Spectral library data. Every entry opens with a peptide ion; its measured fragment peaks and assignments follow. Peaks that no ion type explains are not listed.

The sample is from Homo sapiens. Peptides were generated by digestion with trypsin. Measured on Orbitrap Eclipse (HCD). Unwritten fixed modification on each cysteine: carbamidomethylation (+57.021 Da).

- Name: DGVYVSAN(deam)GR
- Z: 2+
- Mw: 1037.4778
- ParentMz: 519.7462
136.076  28 = imm. Y
173.056  11 = b2
175.119  11 = y1
232.140  54 = y2
235.146  20 = internal-VY-CO
244.130  15 = a3
263.140  7 = internal-VY
272.124  52 = b3
330.139  4 = y3-NH3
347.164  8 = y3
418.202  12 = y4
435.188  5 = b4
505.235  78 = y5
604.305  61 = y6
767.366  100 = y7
P(correct): 99%